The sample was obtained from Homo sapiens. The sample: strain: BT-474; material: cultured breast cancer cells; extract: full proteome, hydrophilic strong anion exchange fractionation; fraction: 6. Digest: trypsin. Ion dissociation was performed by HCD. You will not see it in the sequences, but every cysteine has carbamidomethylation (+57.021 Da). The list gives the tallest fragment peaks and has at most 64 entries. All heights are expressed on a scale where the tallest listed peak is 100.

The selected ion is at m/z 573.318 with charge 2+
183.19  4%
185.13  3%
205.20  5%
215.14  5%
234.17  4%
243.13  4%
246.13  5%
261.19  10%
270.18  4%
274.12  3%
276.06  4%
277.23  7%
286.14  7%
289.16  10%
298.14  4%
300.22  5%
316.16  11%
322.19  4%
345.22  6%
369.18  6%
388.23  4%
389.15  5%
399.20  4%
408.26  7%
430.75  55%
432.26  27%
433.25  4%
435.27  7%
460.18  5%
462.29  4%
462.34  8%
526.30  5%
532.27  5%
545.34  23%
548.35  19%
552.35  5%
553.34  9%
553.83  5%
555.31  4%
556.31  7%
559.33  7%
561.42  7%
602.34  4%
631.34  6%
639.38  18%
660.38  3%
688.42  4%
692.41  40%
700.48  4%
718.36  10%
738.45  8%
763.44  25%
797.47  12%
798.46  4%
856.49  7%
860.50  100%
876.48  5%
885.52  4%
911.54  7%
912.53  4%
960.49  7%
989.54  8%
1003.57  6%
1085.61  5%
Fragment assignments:
  345.22 y3
  432.26 y4
  545.34 y5
  692.41 y6
  763.44 y7
  860.50 y8
  430.75 y8(2+)
  989.54 y9
  286.14 b2
  298.14 internal EPA
  316.16 internal PAF
Assignment: (+43.01)-LEPAFLSGLR (almost certain, 99%)
Calculated monoisotopic mass: 1144.6241 Da
Intensity explained: 49%
From protein: Transformation/transcription domain-associated protein (TRRAP, Q9Y4A5)
Residues: 2439-2448
Taxon: Homo sapiens
Precursor neutral mass: 1144.621 Da
Residues the ladder does not order: G8-R10